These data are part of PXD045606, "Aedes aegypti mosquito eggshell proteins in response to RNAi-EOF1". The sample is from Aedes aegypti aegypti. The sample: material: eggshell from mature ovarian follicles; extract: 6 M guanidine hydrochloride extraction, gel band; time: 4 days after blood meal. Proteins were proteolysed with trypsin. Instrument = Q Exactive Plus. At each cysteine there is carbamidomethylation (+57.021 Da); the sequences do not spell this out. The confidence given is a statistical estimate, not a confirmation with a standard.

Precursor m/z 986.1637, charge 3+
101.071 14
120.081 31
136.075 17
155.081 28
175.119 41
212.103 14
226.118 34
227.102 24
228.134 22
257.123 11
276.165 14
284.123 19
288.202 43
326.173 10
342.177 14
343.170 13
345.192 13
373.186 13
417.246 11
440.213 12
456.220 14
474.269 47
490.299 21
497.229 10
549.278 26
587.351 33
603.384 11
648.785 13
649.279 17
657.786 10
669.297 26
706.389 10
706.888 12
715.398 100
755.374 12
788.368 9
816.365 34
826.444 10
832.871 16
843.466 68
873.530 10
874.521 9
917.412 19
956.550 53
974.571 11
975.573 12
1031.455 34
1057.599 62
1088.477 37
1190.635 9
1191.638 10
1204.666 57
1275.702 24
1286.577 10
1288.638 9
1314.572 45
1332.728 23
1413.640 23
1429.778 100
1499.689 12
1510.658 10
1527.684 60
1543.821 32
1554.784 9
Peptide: ADRYYFTNGPEVNPGAFTLQQLGEIR 0.90
Calculated mass: 2955.4515 Da
Error: +6.0 ppm
Bonds covered: 20 of 25
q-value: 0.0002
Observed mass: 2955.469 Da
Residues the ladder does not order: A1-R3, P10-E11
Explained peaks:
101.071 14 Imm-Q
120.081 31 Imm-F
136.075 17 Imm-Y
155.081 28 internal GP
175.119 41 y1
212.103 14 internal NP
226.118 34 internal PGA
227.102 24 internal PE
228.134 22 ?
257.123 11 internal QQ
276.165 14 ?
284.123 19 internal GPE
288.202 43 y2
326.173 10 internal PEV
342.177 14 ?
343.170 13 b3
345.192 13 ?
373.186 13 internal PGAF
417.246 11 y3
440.213 12 internal PEVN
456.220 14 ?
474.269 47 y4
490.299 21 ?
497.229 10 ?
549.278 26 ?
587.351 33 y5
603.384 11 ?
648.785 13 b11-H2O++
649.279 17 b11-NH3++
657.786 10 b11++
669.297 26 b5
706.389 10 y13-H2O++
706.888 12 y13-H2O++ M+1
715.398 100 ?
755.374 12 ?
788.368 9 a6
816.365 34 b6
826.444 10 y7-NH3
832.871 16 b15-NH3++
843.466 68 y7
873.530 10 ?
874.521 9 ?
917.412 19 b7
956.550 53 y8
974.571 11 ?
975.573 12 ?
1031.455 34 b8
1057.599 62 y9
1088.477 37 b9
1190.635 9 ?
1191.638 10 ?
1204.666 57 y10
1275.702 24 y11
1286.577 10 a11
1288.638 9 ?
1314.572 45 b11
1332.728 23 y12
1413.640 23 b12
1429.778 100 y13
1499.689 12 a13
1510.658 10 b13-NH3
1527.684 60 b13
1543.821 32 y14
1554.784 9 ?
Probably mixed in: VQNINANPVNSVIDATNSETGNVITITR/3 at m/z 985.51, with b2 228.134, y2 276.165, b3 342.177, y4 490.299, y5 603.384, y11 1190.635